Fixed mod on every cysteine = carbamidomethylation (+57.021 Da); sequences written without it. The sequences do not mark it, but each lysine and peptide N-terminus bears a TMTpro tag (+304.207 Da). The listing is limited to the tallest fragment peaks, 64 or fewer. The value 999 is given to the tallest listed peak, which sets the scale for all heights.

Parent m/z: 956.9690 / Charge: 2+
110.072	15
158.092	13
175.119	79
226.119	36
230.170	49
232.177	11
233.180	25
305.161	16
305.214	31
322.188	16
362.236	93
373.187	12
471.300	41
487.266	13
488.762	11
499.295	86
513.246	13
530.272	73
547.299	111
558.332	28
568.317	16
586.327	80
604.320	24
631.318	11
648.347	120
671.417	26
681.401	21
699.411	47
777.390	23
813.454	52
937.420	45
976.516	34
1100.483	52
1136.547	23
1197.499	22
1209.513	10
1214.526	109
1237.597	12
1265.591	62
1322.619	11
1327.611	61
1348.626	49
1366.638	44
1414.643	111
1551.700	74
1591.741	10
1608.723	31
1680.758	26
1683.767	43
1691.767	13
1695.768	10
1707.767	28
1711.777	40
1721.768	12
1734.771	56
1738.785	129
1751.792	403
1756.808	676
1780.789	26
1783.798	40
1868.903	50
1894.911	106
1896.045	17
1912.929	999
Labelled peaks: 1912.93: p, 648.35: y5, 1414.64: y11, 547.30: y4, 1214.53: y9, 362.24: b1, 499.30: b2, 586.33: b3, 175.12: y1, 1551.70: y12, 530.27: y4-NH3, 1265.59: b8, 1327.61: y10, 813.45: b5, 1100.48: y8, 1348.63: b9-H2O, 699.41: b4, 937.42: y7, 1366.64: b9, 471.30: a2, 976.52: b6, 305.21: cleaved tag, 558.33: a3, 671.42: a4, 777.39: y6, 1136.55: b7, 1197.50: y9-NH3, 681.40: b4-H2O, 305.16: y2-NH3, 322.19: y2, 568.32: b3-H2O, 110.07: imm(H), 158.09: y1-NH3, 1237.60: a8, 373.19: PQF internal, 631.32: y5-NH3, 488.76: b6++, 1591.74: b11
Possible sequences:
1. GHSINYCETPQFR, probability 0.99
Mods: only the fixed ones | Chemical formula: C77[13C]7H126N22[15N]2O25S | Monoisotopic mass: 1911.9222 Da | Mass error: +0.6 ppm | Intensity explained: 59% | Cleavages seen: 11 of 12 | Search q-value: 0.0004 | From protein: Nebulin-related-anchoring protein-like (LOC103055167, A0A9F2RCD1) | Residues: 378-390 | Observed mass: 1911.923 Da | Order taken from the database: P10-Q11

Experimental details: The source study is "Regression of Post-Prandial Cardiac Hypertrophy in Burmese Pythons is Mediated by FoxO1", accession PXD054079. The material is from Python bivittatus. Recorded for this sample: material: heart ventricle tissue; mixed: pooled feeding timepoints (TMT multiplex). Protein digestion was performed with trypsin. The data come from Q Exactive HF-X. The peak lists were processed by MaxQuant, which moves fragments of known charge to their 1+ m/z.